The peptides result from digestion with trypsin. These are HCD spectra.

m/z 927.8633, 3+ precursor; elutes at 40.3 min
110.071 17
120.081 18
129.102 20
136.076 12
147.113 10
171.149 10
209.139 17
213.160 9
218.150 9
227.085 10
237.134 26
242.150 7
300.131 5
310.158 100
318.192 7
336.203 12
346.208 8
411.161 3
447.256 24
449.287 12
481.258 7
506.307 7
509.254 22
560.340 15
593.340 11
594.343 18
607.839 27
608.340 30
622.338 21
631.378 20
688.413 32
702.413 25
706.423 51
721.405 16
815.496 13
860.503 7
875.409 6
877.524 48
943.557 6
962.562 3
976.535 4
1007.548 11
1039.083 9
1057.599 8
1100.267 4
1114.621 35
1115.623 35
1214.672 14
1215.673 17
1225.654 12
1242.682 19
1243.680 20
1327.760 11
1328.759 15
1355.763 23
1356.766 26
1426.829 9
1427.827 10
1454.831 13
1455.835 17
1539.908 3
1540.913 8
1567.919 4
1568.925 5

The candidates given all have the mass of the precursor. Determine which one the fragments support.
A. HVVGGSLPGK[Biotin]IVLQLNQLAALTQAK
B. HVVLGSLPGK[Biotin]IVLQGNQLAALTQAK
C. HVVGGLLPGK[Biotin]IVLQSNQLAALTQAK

B, which is HVVLGSLPGK[Biotin]IVLQGNQLAALTQAK. In terms of matched b and y ions, the counts are 13 for A, 27 for B and 13 for C.

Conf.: very likely, 90%
Matched peaks: [(147.113, "y1"), (218.150, "y2"), (346.208, "y3"), (447.256, "y4"), (560.340, "y5"), (631.378, "y6"), (702.413, "y7"), (815.496, "y8"), (943.557, "y9"), (1057.599, "y10"), (1114.621, "y11"), (1242.682, "y12"), (1355.763, "y13"), (1454.831, "y14"), (1567.919, "y15"), (237.134, "b2"), (336.203, "b3"), (449.287, "b4"), (506.307, "b5"), (593.340, "b6"), (706.423, "b7"), (860.503, "b9"), (1214.672, "b10"), (607.839, "b10^2"), (1327.760, "b11"), (1426.829, "b12"), (1539.908, "b13"), (129.102, "y1-H2O"), (1225.654, "y12-NH3"), (318.192, "b3-H2O"), (688.413, "b7-H2O"), (209.139, "a2"), (213.160, "int(VL)"), (242.150, "int(LQ)"), (300.131, "int(QGN)"), (509.254, "int(PGK[Biotin])"), (622.338, "int(LPGK[Biotin])"), (721.405, "int(PGK[Biotin]IV)"), (110.071, "H immonium"), (608.340, "b10^2 13C"), (1115.623, "y11 13C"), (1215.673, "b10 13C"), (1243.680, "y12 13C"), (1328.759, "b11 13C"), (1356.766, "y13 13C"), (1427.827, "b12 13C"), (1455.835, "y14 13C"), (1568.925, "y15 13C")]